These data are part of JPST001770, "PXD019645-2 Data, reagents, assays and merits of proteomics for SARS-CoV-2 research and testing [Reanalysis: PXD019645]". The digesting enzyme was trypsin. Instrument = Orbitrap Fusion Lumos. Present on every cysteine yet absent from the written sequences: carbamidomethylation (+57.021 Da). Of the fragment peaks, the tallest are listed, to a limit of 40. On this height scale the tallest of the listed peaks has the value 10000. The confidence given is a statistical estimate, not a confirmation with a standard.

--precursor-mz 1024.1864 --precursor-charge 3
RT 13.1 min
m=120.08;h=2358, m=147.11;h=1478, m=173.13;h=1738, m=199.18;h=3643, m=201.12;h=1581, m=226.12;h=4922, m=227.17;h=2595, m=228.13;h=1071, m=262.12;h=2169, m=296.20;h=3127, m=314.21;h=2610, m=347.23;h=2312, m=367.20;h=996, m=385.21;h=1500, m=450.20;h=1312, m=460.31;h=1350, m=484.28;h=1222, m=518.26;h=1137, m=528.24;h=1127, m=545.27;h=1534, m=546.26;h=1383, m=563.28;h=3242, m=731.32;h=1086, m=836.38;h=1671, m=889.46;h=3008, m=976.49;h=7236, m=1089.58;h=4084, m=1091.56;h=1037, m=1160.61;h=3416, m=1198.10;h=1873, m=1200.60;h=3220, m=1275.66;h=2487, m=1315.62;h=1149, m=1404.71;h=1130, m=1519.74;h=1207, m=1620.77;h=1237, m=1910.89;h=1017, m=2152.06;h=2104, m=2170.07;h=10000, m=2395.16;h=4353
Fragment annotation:
- 120.08: immonium F
- 147.11: y1
- 314.21: y3-NH3
- 385.21: internal PSSI
- 450.20: b4
- 484.28: internal PSSIV
- 545.27: b5-H2O
- 546.26: b5-NH3
- 563.28: b5
- 836.38: y7
- 1198.10: y21++
- 1200.60: y10
- 1315.62: y11
- 2152.06: y19-H2O
- 2170.07: y19
- 2395.16: y21
Call: TSFNLLPQPSSIVLEEDHKVEESCAIK
Confidence in the match: 90%
Also possible: none in contention
Modifications: only the fixed ones
Calculated mass: 3069.5329 Da
Precursor error: +1.5 ppm
Matched intensity: 43%
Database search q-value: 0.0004
Stretches of unproven order: T1-N4, P7-Q8, P9-E16, H18-V20, E21-I26